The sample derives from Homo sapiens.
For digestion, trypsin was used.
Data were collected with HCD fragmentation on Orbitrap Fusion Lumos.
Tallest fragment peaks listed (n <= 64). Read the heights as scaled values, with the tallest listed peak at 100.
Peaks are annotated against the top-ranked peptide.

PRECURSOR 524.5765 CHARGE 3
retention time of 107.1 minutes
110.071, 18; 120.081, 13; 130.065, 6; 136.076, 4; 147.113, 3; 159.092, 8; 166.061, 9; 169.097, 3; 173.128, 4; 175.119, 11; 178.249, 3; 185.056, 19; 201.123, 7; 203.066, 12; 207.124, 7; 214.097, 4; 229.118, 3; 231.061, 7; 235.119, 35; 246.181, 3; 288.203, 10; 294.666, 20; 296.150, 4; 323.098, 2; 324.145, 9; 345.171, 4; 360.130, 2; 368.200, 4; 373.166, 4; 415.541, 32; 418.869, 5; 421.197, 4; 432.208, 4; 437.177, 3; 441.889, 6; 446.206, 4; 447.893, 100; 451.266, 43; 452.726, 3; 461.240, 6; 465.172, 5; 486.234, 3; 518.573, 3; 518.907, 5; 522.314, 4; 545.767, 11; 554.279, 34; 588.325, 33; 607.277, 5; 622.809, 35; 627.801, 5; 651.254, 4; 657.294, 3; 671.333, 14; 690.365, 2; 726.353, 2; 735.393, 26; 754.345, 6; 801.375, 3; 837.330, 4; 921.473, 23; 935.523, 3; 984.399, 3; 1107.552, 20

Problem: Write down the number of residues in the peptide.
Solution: The peptide is 11 residues long.

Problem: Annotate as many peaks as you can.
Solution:
- y1 +R, 175.119
- y2 +L, 288.203
- y3 +Y, 451.266
- y4 +H, 588.325
- y4++, 294.666
- y5 +F, 735.393
- y5++, 368.200
- y6 +W, 921.473
- y6++, 461.240
- y7 +W, 1107.552
- y7++, 554.279
- y8++ +H, 622.809
- y8+++, 415.541
- y9++ +P, 671.333
- y9+++, 447.893
- y10+++ +D, 486.234
- b2 +DD, 231.061
- b4 +PH, 465.172
- b5 +W, 651.254
- b6 +W, 837.330
- b7 +F, 984.399
- y6-NH3++, 452.726
- y7-NH3++, 545.767
- a2, 203.066
- a4, 437.177
- parent-H2O+++, 518.573
- parent-NH3+++, 518.907
- int PH-CO, 207.124
- int PH, 235.119
- int HW-CO, 296.150
- int HW, 324.145
- int WW-CO, 345.171
- int WW, 373.166
- int PHW, 421.197
- int PHWW, 607.277
- int HWWF, 657.294
- int PHWWF, 754.345
- H immonium, 110.071
- F immonium, 120.081
- Y immonium, 136.076
- W immonium, 159.092

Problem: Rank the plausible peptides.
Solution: DDPHWWFHYLR [99%]